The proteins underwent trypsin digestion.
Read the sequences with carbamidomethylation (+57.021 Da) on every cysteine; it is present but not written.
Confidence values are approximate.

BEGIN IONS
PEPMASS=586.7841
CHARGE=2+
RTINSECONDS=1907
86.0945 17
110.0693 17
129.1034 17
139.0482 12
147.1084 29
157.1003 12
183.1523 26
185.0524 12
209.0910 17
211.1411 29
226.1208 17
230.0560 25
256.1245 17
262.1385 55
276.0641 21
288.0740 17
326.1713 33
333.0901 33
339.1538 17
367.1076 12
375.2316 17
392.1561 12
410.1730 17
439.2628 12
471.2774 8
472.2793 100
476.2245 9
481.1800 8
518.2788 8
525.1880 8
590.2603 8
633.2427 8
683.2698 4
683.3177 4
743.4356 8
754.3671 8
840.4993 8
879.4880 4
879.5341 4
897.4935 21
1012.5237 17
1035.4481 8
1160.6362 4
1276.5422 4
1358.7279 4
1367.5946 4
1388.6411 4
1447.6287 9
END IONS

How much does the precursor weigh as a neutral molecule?
Neutral mass = 2 × (m/z − 1.00728) = 1171.554 Da.

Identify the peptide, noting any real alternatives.
CDGPSALPLDK (0.99)

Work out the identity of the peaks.
147.11	y1
262.14	y2
375.23	y3
472.28	y4
743.44	y7
840.50	y8
897.49	y9
1012.52	y10
276.06	b2
333.09	b3
129.10	y1-H2O
879.49	y9-H2O
683.27	b7-H2O
183.15	LP-CO internal
211.14	LP internal
256.12	PSA internal
326.17	PLD internal
439.26	LPLD internal
86.09	imm(L/I)

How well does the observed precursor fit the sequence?
The theoretical value, m/z 586.7844, yields a relative error of -0.6 ppm.

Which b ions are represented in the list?
b2 and b3.

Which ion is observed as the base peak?
That peak, m/z 472.2793, is y4: the last 4 residues (PLDK), charge 1+.